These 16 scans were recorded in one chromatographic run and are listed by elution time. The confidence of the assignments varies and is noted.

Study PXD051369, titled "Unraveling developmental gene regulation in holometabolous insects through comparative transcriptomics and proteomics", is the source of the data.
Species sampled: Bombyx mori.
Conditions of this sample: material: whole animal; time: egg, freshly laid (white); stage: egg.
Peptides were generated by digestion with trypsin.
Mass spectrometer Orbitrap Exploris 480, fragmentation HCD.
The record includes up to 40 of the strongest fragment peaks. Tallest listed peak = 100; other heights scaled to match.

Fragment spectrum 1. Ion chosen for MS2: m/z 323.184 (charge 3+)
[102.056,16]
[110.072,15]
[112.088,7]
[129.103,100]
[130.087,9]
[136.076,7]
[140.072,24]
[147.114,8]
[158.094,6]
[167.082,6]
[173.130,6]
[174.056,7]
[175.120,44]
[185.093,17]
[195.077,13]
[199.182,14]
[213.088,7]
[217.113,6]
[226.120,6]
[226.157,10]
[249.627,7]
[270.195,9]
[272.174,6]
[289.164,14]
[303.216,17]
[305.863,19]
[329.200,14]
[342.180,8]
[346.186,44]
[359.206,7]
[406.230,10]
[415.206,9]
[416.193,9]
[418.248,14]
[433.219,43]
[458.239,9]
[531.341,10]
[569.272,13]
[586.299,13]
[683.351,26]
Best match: GVKPQEGPR
Confidence in the match: high, 99%
Calculated monoisotopic mass: 966.5247 Da; Species: Bombyx mori; Neutral mass: 966.530 Da
Annotated peaks:
[102.056,16] imm(E)
[110.072,15] unassigned
[112.088,7] imm(R-NH3)
[129.103,100] a2
[130.087,9] unassigned
[136.076,7] unassigned
[140.072,24] unassigned
[147.114,8] unassigned
[158.094,6] y1-NH3
[167.082,6] unassigned
[173.130,6] unassigned
[174.056,7] unassigned
[175.120,44] y1
[185.093,17] unassigned
[195.077,13] unassigned
[199.182,14] unassigned
[213.088,7] unassigned
[217.113,6] unassigned
[226.120,6] unassigned
[226.157,10] unassigned
[249.627,7] unassigned
[270.195,9] unassigned
[272.174,6] y2
[289.164,14] unassigned
[303.216,17] unassigned
[305.863,19] unassigned
[329.200,14] y3
[342.180,8] y6(2+)
[346.186,44] unassigned
[359.206,7] unassigned
[406.230,10] y7(2+)
[415.206,9] unassigned
[416.193,9] unassigned
[418.248,14] unassigned
[433.219,43] unassigned
[458.239,9] y4
[531.341,10] unassigned
[569.272,13] y5-NH3
[586.299,13] y5
[683.351,26] y6

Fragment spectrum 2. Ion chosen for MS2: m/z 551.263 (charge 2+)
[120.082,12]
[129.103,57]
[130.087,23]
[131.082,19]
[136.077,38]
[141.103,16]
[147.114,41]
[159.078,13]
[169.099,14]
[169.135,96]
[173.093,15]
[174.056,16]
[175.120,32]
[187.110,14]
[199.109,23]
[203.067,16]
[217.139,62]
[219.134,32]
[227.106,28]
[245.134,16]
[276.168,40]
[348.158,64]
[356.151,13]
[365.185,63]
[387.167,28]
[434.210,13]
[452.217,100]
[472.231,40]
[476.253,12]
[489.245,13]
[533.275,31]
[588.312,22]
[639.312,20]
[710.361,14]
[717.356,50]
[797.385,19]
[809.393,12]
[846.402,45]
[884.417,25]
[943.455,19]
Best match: SAPEEVEQGR
Confidence in the match: fairly high, 95%
Calculated monoisotopic mass: 1100.5098 Da; Species: Bombyx mori; Neutral mass: 1100.511 Da
Annotated peaks:
[120.082,12] unassigned
[129.103,57] unassigned
[130.087,23] unassigned
[131.082,19] a2
[136.077,38] unassigned
[141.103,16] unassigned
[147.114,41] unassigned
[159.078,13] b2
[169.099,14] unassigned
[169.135,96] unassigned
[173.093,15] unassigned
[174.056,16] unassigned
[175.120,32] y1
[187.110,14] unassigned
[199.109,23] unassigned
[203.067,16] unassigned
[217.139,62] unassigned
[219.134,32] unassigned
[227.106,28] unassigned
[245.134,16] unassigned
[276.168,40] unassigned
[348.158,64] unassigned
[356.151,13] unassigned
[365.185,63] unassigned
[387.167,28] unassigned
[434.210,13] unassigned
[452.217,100] unassigned
[472.231,40] y8(2+)
[476.253,12] unassigned
[489.245,13] y4
[533.275,31] unassigned
[588.312,22] y5
[639.312,20] unassigned
[710.361,14] unassigned
[717.356,50] y6
[797.385,19] unassigned
[809.393,12] unassigned
[846.402,45] y7
[884.417,25] unassigned
[943.455,19] y8

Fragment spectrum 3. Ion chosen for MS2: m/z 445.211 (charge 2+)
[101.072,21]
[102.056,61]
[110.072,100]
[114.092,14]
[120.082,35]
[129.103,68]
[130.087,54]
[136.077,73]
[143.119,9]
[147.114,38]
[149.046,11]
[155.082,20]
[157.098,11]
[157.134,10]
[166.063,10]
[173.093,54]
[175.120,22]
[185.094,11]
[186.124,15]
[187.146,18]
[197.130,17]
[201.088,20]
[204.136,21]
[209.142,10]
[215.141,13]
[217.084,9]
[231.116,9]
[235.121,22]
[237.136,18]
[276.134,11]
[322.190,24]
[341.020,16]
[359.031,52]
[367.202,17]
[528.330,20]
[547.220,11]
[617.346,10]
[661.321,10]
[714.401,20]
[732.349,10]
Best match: no reliable match
Neutral mass: 888.407 Da

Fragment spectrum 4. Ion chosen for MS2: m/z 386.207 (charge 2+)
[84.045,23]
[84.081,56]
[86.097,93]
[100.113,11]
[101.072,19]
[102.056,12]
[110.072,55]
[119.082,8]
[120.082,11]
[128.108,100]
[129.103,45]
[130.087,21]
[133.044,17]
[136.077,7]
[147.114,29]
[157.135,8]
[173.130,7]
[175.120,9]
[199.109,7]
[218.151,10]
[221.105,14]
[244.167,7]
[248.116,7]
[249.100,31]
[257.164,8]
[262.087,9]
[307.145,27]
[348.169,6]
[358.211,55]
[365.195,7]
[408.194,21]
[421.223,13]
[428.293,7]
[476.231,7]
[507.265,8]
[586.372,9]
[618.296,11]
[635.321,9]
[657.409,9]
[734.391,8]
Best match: no confident match
Neutral mass: 770.399 Da

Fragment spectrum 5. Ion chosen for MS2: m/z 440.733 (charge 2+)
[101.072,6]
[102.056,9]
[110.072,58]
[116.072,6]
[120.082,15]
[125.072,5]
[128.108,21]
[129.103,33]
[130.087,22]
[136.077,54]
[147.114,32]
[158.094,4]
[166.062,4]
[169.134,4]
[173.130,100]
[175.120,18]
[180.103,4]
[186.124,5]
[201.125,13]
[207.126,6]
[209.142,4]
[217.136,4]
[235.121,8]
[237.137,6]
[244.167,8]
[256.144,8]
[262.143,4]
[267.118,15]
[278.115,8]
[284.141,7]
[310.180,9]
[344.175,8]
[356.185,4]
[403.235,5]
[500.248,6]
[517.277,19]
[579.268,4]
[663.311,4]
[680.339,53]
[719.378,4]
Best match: SLYNVER
Confidence in the match: medium, 80%
Could also be: another sequence or form (very low, 20%)
Neutral mass: 879.451 Da
Annotated peaks:
[101.072,6] unassigned
[102.056,9] imm(E)
[110.072,58] unassigned
[116.072,6] unassigned
[120.082,15] unassigned
[125.072,5] unassigned
[128.108,21] unassigned
[129.103,33] unassigned
[130.087,22] unassigned
[136.077,54] imm(Y)
[147.114,32] unassigned
[158.094,4] y1-NH3
[166.062,4] unassigned
[169.134,4] unassigned
[173.130,100] a2
[175.120,18] y1
[180.103,4] unassigned
[186.124,5] unassigned
[201.125,13] b2
[207.126,6] unassigned
[209.142,4] unassigned
[217.136,4] unassigned
[235.121,8] unassigned
[237.137,6] unassigned
[244.167,8] unassigned
[256.144,8] unassigned
[262.143,4] unassigned
[267.118,15] unassigned
[278.115,8] int YN
[284.141,7] unassigned
[310.180,9] unassigned
[344.175,8] unassigned
[356.185,4] unassigned
[403.235,5] y3
[500.248,6] y4-NH3
[517.277,19] y4
[579.268,4] unassigned
[663.311,4] y5-NH3
[680.339,53] y5
[719.378,4] unassigned

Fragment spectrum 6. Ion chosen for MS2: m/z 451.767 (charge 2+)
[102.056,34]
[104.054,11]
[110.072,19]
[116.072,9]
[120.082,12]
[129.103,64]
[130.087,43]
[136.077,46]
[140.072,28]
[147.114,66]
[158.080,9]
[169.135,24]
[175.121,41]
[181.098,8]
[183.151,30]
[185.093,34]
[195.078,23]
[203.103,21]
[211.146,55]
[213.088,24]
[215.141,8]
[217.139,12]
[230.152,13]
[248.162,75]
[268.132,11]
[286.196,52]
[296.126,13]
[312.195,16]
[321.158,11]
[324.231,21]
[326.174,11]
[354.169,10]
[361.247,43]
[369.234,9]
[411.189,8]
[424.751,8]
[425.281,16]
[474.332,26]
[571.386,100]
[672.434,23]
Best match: ETTPLITK
Confidence in the match: high, 98%
Calculated monoisotopic mass: 901.5120 Da; Species: Bombyx mori; Neutral mass: 901.519 Da
Annotated peaks:
[102.056,34] a1
[104.054,11] unassigned
[110.072,19] unassigned
[116.072,9] unassigned
[120.082,12] unassigned
[129.103,64] y1-H2O
[130.087,43] y1-NH3
[136.077,46] unassigned
[140.072,28] unassigned
[147.114,66] y1
[158.080,9] unassigned
[169.135,24] unassigned
[175.121,41] unassigned
[181.098,8] unassigned
[183.151,30] int PL-CO
[185.093,34] unassigned
[195.078,23] unassigned
[203.103,21] a2
[211.146,55] int PL
[213.088,24] b2-H2O
[215.141,8] int IT
[217.139,12] unassigned
[230.152,13] y2-H2O
[248.162,75] y2
[268.132,11] unassigned
[286.196,52] y5(2+)
[296.126,13] unassigned
[312.195,16] int TPL
[321.158,11] unassigned
[324.231,21] int PLI
[326.174,11] unassigned
[354.169,10] unassigned
[361.247,43] y3
[369.234,9] unassigned
[411.189,8] b4-H2O
[424.751,8] unassigned
[425.281,16] int TPLI
[474.332,26] y4
[571.386,100] y5
[672.434,23] y6

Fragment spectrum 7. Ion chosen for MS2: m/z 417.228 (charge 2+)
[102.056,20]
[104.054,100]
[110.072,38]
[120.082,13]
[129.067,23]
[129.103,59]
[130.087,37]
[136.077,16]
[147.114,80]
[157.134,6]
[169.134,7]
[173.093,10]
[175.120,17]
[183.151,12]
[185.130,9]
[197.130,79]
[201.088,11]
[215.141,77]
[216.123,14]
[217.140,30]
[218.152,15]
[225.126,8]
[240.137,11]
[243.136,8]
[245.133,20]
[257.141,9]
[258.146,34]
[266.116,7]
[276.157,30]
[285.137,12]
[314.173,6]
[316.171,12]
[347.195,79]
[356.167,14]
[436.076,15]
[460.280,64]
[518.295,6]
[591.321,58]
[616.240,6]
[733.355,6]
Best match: EIMLAEK
Confidence in the match: fairly high, 90%
Calculated monoisotopic mass: 832.4364 Da; Species: Bombyx mori; Neutral mass: 832.441 Da
Annotated peaks:
[102.056,20] a1
[104.054,100] imm(M)
[110.072,38] unassigned
[120.082,13] unassigned
[129.067,23] unassigned
[129.103,59] y1-H2O
[130.087,37] y1-NH3
[136.077,16] unassigned
[147.114,80] y1
[157.134,6] int LA-CO
[169.134,7] unassigned
[173.093,10] int AE-CO
[175.120,17] unassigned
[183.151,12] unassigned
[185.130,9] int LA
[197.130,79] unassigned
[201.088,11] int AE
[215.141,77] a2
[216.123,14] unassigned
[217.140,30] int IM-CO
[218.152,15] unassigned
[225.126,8] b2-H2O
[240.137,11] unassigned
[243.136,8] b2
[245.133,20] int IM
[257.141,9] unassigned
[258.146,34] y2-H2O
[266.116,7] unassigned
[276.157,30] y2
[285.137,12] unassigned
[314.173,6] int LAE
[316.171,12] int MLA
[347.195,79] y3
[356.167,14] b3-H2O
[436.076,15] unassigned
[460.280,64] y4
[518.295,6] unassigned
[591.321,58] y5
[616.240,6] unassigned
[733.355,6] unassigned

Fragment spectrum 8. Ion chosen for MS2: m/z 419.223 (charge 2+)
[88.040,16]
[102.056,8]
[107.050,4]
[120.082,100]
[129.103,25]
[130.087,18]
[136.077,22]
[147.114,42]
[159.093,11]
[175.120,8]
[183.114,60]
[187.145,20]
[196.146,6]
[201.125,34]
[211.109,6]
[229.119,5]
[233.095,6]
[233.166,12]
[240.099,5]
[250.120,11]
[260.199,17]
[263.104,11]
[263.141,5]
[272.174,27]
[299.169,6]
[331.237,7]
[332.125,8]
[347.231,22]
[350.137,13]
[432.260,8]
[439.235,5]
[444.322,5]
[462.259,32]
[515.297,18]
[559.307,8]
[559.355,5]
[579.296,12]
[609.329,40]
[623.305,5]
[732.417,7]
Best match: EVFDSLK
Confidence in the match: fairly high, 90%
Calculated monoisotopic mass: 836.4280 Da; Neutral mass: 836.431 Da
Annotated peaks:
[88.040,16] imm(D)
[102.056,8] a1
[107.050,4] unassigned
[120.082,100] imm(F)
[129.103,25] y1-H2O
[130.087,18] y1-NH3
[136.077,22] unassigned
[147.114,42] y1
[159.093,11] unassigned
[175.120,8] unassigned
[183.114,60] unassigned
[187.145,20] unassigned
[196.146,6] unassigned
[201.125,34] a2
[211.109,6] b2-H2O
[229.119,5] b2
[233.095,6] unassigned
[233.166,12] unassigned
[240.099,5] unassigned
[250.120,11] unassigned
[260.199,17] y2
[263.104,11] int FD
[263.141,5] unassigned
[272.174,27] unassigned
[299.169,6] unassigned
[331.237,7] unassigned
[332.125,8] int FDS-H2O
[347.231,22] y3
[350.137,13] int FDS
[432.260,8] unassigned
[439.235,5] unassigned
[444.322,5] unassigned
[462.259,32] y4
[515.297,18] unassigned
[559.307,8] unassigned
[559.355,5] unassigned
[579.296,12] unassigned
[609.329,40] y5
[623.305,5] unassigned
[732.417,7] unassigned

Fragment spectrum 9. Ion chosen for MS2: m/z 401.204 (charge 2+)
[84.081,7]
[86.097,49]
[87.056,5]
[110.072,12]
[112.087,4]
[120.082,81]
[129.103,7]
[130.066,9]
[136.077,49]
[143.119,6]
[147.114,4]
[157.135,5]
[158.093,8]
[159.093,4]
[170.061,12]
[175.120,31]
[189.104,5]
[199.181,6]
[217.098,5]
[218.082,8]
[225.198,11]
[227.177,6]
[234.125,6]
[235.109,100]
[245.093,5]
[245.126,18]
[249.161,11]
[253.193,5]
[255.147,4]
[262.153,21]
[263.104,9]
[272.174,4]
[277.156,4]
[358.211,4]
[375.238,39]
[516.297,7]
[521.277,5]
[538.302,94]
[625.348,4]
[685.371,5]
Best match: not identified
Neutral mass: 800.393 Da

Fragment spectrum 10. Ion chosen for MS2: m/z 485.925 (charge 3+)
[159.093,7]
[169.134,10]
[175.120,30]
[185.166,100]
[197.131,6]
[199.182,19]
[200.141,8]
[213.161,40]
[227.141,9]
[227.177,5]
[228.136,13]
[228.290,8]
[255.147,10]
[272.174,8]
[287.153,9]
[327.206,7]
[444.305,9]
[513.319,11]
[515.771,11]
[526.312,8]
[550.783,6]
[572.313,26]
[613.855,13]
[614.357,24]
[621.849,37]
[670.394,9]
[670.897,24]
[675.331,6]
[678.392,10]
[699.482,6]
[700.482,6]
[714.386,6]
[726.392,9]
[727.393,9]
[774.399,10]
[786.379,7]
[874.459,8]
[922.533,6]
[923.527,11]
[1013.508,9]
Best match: HFGVDFNLTIHR
Confidence in the match: very low, 35%
Could also be: another sequence or form (medium, 65%)
Neutral mass: 1454.753 Da
Annotated peaks:
[159.093,7] unassigned
[169.134,10] unassigned
[175.120,30] y1
[185.166,100] unassigned
[197.131,6] unassigned
[199.182,19] unassigned
[200.141,8] unassigned
[213.161,40] unassigned
[227.141,9] unassigned
[227.177,5] unassigned
[228.136,13] unassigned
[228.290,8] unassigned
[255.147,10] y4-NH3(2+)
[272.174,8] unassigned
[287.153,9] unassigned
[327.206,7] unassigned
[444.305,9] unassigned
[513.319,11] unassigned
[515.771,11] unassigned
[526.312,8] y4
[550.783,6] unassigned
[572.313,26] unassigned
[613.855,13] unassigned
[614.357,24] unassigned
[621.849,37] unassigned
[670.394,9] unassigned
[670.897,24] unassigned
[675.331,6] unassigned
[678.392,10] unassigned
[699.482,6] unassigned
[700.482,6] unassigned
[714.386,6] unassigned
[726.392,9] unassigned
[727.393,9] unassigned
[774.399,10] unassigned
[786.379,7] unassigned
[874.459,8] unassigned
[922.533,6] unassigned
[923.527,11] unassigned
[1013.508,9] unassigned

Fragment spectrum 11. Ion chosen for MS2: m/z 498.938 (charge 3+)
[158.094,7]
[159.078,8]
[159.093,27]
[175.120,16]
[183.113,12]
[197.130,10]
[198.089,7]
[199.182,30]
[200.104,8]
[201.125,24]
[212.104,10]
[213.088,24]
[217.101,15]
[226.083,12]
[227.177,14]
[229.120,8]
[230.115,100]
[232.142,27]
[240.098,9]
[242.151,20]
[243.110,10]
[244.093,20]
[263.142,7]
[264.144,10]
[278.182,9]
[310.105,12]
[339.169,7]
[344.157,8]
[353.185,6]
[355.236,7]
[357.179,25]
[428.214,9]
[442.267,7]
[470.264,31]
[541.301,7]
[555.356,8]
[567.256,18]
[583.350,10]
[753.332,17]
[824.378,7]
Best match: not identified
Neutral mass: 1493.792 Da

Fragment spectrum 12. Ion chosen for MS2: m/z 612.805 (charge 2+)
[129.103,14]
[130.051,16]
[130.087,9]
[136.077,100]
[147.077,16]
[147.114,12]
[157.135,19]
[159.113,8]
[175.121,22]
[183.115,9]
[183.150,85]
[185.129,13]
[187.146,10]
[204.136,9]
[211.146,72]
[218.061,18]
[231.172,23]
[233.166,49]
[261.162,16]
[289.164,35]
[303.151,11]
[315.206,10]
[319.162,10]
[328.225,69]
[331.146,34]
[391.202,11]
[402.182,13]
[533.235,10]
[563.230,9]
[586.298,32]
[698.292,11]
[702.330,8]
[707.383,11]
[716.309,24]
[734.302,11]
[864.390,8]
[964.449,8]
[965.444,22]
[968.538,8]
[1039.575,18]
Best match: C[+57.0215]GIASSASYPLV
Confidence in the match: fairly high, 90%
Calculated monoisotopic mass: 1223.5856 Da; Neutral mass: 1223.595 Da
Annotated peaks:
[129.103,14] unassigned
[130.051,16] unassigned
[130.087,9] unassigned
[136.077,100] imm(Y)
[147.077,16] unassigned
[147.114,12] unassigned
[157.135,19] unassigned
[159.113,8] unassigned
[175.121,22] unassigned
[183.115,9] unassigned
[183.150,85] unassigned
[185.129,13] unassigned
[187.146,10] unassigned
[204.136,9] unassigned
[211.146,72] unassigned
[218.061,18] b2
[231.172,23] y2
[233.166,49] unassigned
[261.162,16] unassigned
[289.164,35] unassigned
[303.151,11] a3
[315.206,10] unassigned
[319.162,10] unassigned
[328.225,69] y3
[331.146,34] b3
[391.202,11] unassigned
[402.182,13] b4
[533.235,10] unassigned
[563.230,9] unassigned
[586.298,32] unassigned
[698.292,11] unassigned
[702.330,8] unassigned
[707.383,11] unassigned
[716.309,24] b8-H2O
[734.302,11] unassigned
[864.390,8] unassigned
[964.449,8] unassigned
[965.444,22] unassigned
[968.538,8] unassigned
[1039.575,18] unassigned

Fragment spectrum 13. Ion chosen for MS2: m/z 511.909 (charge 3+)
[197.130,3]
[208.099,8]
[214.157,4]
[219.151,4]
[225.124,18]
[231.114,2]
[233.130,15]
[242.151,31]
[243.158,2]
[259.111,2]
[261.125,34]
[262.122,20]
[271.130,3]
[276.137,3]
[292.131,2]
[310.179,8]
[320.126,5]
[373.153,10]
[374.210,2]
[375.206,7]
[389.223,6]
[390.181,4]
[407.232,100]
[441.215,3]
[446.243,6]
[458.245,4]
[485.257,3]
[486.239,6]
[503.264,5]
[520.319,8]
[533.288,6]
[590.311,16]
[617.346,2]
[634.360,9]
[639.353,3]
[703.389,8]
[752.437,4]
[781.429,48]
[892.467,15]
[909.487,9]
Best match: not identified
Neutral mass: 1532.705 Da

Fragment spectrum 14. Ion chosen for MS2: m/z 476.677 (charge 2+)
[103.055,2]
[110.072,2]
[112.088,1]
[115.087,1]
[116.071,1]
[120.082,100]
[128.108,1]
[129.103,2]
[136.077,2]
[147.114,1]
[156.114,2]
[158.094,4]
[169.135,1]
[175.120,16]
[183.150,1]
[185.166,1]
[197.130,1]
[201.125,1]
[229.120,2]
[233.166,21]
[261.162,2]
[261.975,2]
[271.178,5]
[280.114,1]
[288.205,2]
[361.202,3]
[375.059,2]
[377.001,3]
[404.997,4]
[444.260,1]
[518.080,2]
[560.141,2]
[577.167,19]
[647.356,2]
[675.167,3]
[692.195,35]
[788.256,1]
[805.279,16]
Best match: no peptide assigned
Neutral mass: 951.339 Da

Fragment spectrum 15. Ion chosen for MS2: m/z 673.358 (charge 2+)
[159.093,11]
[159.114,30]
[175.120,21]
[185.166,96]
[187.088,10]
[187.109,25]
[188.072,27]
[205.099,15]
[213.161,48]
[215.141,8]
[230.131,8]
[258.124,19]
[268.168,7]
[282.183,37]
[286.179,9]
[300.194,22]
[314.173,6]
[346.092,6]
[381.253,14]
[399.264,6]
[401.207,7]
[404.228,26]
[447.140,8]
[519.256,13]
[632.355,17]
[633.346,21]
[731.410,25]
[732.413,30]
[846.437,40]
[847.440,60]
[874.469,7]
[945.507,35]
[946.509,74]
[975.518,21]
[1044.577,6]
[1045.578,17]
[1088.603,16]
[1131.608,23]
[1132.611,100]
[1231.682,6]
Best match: AWITEQIESLR
Confidence in the match: low, 60%
Could also be: another sequence or form (low, 40%)
Neutral mass: 1344.701 Da
Annotated peaks:
[159.093,11] imm(W)
[159.114,30] unassigned
[175.120,21] y1
[185.166,96] unassigned
[187.088,10] unassigned
[187.109,25] unassigned
[188.072,27] unassigned
[205.099,15] unassigned
[213.161,48] unassigned
[215.141,8] unassigned
[230.131,8] a2
[258.124,19] b2
[268.168,7] unassigned
[282.183,37] unassigned
[286.179,9] unassigned
[300.194,22] unassigned
[314.173,6] unassigned
[346.092,6] unassigned
[381.253,14] unassigned
[399.264,6] unassigned
[401.207,7] unassigned
[404.228,26] unassigned
[447.140,8] unassigned
[519.256,13] unassigned
[632.355,17] unassigned
[633.346,21] unassigned
[731.410,25] unassigned
[732.413,30] unassigned
[846.437,40] unassigned
[847.440,60] unassigned
[874.469,7] y7
[945.507,35] unassigned
[946.509,74] unassigned
[975.518,21] y8
[1044.577,6] unassigned
[1045.578,17] unassigned
[1088.603,16] y9
[1131.608,23] unassigned
[1132.611,100] unassigned
[1231.682,6] unassigned
Apparently also in the isolation window: LVSVVDVIDQTR, charge 2, m/z 672.39; its peaks: b2 213.161, b3 300.194, b4 399.264, y3 404.228, y4 519.256, y6 731.410, y7 846.437, y8 945.507, y9 1044.577, y10 1131.608

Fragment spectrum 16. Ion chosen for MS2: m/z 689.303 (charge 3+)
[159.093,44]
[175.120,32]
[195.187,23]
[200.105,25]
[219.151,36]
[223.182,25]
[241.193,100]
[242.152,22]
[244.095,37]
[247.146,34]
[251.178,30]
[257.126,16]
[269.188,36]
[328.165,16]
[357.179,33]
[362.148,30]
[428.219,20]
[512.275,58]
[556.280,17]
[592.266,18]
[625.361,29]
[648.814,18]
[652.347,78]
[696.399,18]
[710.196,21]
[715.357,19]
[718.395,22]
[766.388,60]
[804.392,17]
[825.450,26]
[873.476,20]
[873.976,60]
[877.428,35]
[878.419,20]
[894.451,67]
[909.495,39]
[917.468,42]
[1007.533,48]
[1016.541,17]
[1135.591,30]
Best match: not identified
Neutral mass: 2064.887 Da